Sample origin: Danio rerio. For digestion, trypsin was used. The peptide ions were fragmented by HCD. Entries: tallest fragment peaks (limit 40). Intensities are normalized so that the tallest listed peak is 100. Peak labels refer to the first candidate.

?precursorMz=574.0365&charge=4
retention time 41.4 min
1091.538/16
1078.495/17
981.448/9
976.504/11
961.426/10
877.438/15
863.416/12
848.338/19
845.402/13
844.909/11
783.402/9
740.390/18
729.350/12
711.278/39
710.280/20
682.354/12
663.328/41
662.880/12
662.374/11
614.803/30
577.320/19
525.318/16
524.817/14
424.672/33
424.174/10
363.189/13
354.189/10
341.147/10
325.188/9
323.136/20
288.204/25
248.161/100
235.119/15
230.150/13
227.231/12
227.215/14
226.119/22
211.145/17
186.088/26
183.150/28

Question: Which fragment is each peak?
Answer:
mz,ion
248.161,y2
363.189,y3
577.320,y5
740.390,y6
877.438,y7
976.504,y8
1091.538,y9
614.803,y10²⁺
663.328,y11²⁺
863.416,y15²⁺
682.354,b6
783.402,b7
230.150,y2-H2O
341.147,b3-NH3
183.150,internal PL-CO
186.088,internal AN
211.145,internal PL
235.119,internal PH
325.188,internal PLN

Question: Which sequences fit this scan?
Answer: {"DNKPLNTANPHDVHYTLDTK": "99%"}

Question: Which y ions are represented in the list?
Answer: y2, y3, y5, y6, y7, y8, y9, y10, y11 and y15.